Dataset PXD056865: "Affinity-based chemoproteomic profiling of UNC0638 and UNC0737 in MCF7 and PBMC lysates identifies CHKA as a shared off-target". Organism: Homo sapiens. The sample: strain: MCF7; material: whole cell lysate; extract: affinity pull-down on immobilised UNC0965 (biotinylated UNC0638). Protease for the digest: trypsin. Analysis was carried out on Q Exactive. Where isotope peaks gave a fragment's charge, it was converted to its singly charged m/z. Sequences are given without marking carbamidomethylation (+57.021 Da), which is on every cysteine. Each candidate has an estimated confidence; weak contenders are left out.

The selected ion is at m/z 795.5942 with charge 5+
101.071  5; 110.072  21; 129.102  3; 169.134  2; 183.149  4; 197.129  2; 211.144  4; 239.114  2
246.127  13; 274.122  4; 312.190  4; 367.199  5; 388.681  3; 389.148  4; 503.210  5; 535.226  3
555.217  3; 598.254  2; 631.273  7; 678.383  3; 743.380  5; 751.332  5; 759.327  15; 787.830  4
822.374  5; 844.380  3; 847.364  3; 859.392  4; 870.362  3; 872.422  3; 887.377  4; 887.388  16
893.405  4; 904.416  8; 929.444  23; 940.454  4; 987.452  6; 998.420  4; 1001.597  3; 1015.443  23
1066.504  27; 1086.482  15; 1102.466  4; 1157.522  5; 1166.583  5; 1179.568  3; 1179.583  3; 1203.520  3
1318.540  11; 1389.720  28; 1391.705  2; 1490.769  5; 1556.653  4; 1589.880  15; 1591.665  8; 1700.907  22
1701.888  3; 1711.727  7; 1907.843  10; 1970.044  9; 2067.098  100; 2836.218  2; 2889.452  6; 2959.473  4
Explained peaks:
743.38  y7
872.42  y8
929.44  y9
1066.50  y10
1179.58  y11
1389.72  y13
1490.77  y14
1700.91  y16
1970.04  y19
2067.10  y20
503.21  b4
631.27  b5
759.33  b6
887.39  b7
1015.44  b8
1086.48  b9
1157.52  b10
1711.73  b16
1907.84  b18
870.36  b7-NH3
998.42  b8-NH3
535.23  b9-NH3^2+
1556.65  b15-H2O
847.36  b16-H2O^2+
859.39  a7
987.45  a8
169.13  internal PV-CO
183.15  internal PL-CO
197.13  internal PV
211.14  internal PL
312.19  internal PLT
367.20  internal PPTA
101.07  imm(Q)
110.07  imm(H)
Candidate peptides: {"[Carbamyl]-GQHHQQQQAAGGSESHPVPPTAPLTPLLHGEGASQQPR": "very likely"}
Modified residues: carbamylation on the N-terminus
Intensity explained: 74%
Cleavages seen: 18 of 37
Source protein: 7SK snRNA methylphosphate capping enzyme (MEPCE, Q7L2J0)